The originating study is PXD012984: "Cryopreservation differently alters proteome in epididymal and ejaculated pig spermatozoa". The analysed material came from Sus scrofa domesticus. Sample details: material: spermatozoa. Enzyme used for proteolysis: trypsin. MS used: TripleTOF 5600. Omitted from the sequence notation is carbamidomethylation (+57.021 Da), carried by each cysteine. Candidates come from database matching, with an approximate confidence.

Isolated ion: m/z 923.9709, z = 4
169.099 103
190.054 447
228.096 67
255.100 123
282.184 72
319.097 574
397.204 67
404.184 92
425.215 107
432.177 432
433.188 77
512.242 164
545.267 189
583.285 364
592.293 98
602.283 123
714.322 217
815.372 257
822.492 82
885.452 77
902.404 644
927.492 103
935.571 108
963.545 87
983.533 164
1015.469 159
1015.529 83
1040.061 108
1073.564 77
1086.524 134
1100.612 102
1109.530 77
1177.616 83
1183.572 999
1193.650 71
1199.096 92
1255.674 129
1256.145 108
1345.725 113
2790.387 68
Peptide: (ac)-M(ox)ELLGSTLTATYAHPRPTPTSLLPAISTMASSYR
ID confidence: confident
Modified residues: acetylation on the N-terminus and oxidation on M1
Molecular formula: C162H262N42O52S2
Calculated mass: 3691.8590 Da
Bonds covered: 18 of 33
Order taken from the database: S6-L8, T9-Y12, A13-H14, P15-L22, S32-R34
Labelled peaks: 190.05 (b1+), 319.10 (b2+), 404.18 (a3+), 425.22 (y3+), 432.18 (b3+), 512.24 (y4+), 545.27 (b4+), 583.29 (y5+), 592.29 (y11++), 602.28 (b5+), 714.32 (y6+), 815.37 (y7+), 885.45 (b8-H2O+), 902.40 (y8+), 1015.47 (y9+), 1073.56 (y20++), 1086.52 (y10+), 1177.62 (y22++), 1183.57 (y11+), 1199.10 (b22++), 1255.67 (b23++), 2790.39 (y26+)